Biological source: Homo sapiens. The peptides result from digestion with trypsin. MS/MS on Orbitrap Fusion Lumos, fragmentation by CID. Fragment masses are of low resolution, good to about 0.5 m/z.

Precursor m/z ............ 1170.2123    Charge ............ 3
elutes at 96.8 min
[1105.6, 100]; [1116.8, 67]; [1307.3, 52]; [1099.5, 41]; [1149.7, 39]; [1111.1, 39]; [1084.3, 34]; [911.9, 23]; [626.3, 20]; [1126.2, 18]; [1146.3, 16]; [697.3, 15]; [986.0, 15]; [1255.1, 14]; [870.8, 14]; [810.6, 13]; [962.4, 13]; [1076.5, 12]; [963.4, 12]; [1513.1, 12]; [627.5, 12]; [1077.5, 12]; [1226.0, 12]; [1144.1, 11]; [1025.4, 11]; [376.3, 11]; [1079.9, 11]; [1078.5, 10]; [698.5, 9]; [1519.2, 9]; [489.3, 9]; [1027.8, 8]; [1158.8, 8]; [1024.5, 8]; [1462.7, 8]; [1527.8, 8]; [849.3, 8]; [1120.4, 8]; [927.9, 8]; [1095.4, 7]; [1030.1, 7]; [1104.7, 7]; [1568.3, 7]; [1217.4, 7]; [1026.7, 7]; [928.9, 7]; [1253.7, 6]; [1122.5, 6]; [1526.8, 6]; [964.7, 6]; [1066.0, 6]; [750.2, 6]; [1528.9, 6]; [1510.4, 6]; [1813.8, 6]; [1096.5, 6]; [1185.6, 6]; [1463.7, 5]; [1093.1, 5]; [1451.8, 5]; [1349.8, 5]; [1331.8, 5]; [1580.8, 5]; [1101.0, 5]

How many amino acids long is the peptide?
The peptide is 27 residues long.

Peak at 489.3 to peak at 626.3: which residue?
The residue mass of histidine (H) is 137.1, which matches the gap of 137.0.

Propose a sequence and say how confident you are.
1. (tmt)-SQASM(ox)VINS(ph)DT(ph)DDEEEVSAALTLAHLK(tmt), probability 95%

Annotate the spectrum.
376.3 y(1)
489.3 y(2)
626.3 y(3)
697.3 y(4)
750.2 b(5)
810.6 y(5)
849.3 b(6)
870.8 y(14)^2
927.9 y(15)^2
962.4 b(7)
986.0 y(16)^2
1024.5 y(7)
1076.5 b(8)
1079.9 b(17)-H3PO4^2
1084.3 y(18)-H3PO4^2
1158.8 b(19)-H3PO4^2
1217.4 y(19)^2
1253.7 y(10)
1510.4 b(25)^2

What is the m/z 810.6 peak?
m/z 810.6 = y(5); the last 5 residues (LAHLK), charge 1+.

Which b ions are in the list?
b5, b6, b7, b8 and b25.

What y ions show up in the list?
y1, y2, y3, y4, y5, y7, y10, y14, y15, y16 and y19.

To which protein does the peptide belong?
Mediator of DNA damage checkpoint protein 1 (MDC1, Q14676), residues 394 to 420.